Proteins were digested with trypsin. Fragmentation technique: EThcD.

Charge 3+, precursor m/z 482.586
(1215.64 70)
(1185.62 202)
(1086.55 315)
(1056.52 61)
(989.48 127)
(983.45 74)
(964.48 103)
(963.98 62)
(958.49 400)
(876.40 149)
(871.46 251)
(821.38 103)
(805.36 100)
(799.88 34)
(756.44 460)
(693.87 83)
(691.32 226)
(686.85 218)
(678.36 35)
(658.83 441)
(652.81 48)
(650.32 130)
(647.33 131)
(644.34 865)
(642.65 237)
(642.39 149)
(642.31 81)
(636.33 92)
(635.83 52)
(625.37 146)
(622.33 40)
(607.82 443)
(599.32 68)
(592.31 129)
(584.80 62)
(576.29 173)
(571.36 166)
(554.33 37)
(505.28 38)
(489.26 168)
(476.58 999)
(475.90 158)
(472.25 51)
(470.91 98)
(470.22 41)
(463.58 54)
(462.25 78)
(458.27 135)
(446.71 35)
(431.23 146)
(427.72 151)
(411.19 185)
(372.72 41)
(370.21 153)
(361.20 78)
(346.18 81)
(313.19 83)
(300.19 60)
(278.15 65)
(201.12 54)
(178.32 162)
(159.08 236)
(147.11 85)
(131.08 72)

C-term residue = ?
K, lysine.

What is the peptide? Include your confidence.
GTGKPLANDSQVMK
Confidence: 0.99

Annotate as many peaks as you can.
476.58: precursor-H2O+++; 644.34: y12++; 756.44: c8+; 607.82: z11++; 658.83: c13++; 958.49: c10+; 1086.55: c11+; 871.46: c9+; 159.08: b2+; 691.32: z6+; 686.85: z13++; 1185.62: c12+; 411.19: y7++; 576.29: z5+; 489.26: z4+; 571.36: c6+; 370.21: b8++; 427.72: b9++; 642.39: c7+; 876.40: z8+; 625.37: b7+; 458.27: c5+; 650.32: b13++; 592.31: y5+; 989.48: z9+; 821.38: y7+; 805.36: z7+; 636.33: z12++; 147.11: y1+; 313.19: b7++; 361.20: z3+; 131.08: a2+; 1215.64: z11+H+; 278.15: y2+; 584.80: b12++; 463.58: y13+++; 635.83: y12-NH3++; 505.28: y4+; 554.33: b6+; 446.71: y8++